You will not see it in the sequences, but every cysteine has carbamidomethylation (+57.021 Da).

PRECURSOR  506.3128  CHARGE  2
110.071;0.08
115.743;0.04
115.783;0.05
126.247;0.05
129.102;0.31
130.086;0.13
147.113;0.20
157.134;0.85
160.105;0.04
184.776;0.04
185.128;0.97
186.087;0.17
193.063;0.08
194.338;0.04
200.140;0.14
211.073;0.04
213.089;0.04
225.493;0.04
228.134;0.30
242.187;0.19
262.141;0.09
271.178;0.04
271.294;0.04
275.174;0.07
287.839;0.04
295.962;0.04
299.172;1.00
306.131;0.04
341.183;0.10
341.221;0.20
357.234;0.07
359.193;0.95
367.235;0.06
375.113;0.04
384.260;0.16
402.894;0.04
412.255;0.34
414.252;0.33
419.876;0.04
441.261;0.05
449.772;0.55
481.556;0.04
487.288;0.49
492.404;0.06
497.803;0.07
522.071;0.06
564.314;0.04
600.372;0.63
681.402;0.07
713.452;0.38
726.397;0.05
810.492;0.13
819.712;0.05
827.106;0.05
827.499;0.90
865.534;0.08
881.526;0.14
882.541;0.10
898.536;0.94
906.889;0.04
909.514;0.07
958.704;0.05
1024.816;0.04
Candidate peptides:
1) IANLLKPDK (80%)
2) LANILKPN(deam)K (5%)
Fragment ions for the first candidate:
147.113,y_1
262.141,y_2
359.193,y_3
487.288,y_4
600.372,y_5
713.452,y_6
357.234,y_6^2+
827.499,y_7
414.252,y_7^2+
898.536,y_8
449.772,y_8^2+
185.128,b_2
299.172,b_3
412.255,b_4
129.102,y_1-H2O
130.086,y_1-NH3
341.183,y_3-H2O
441.261,y_8-NH3^2+
367.235,b_7-NH3^2+
157.134,a_2
271.178,a_3
384.260,a_4
497.803,parent-NH3^2+
186.087,AN internal
200.140,NL-CO internal
228.134,NL internal
242.187,LK internal
341.221,NLL internal

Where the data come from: Sampled organism(s): Homo sapiens. How were the ions fragmented? By HCD.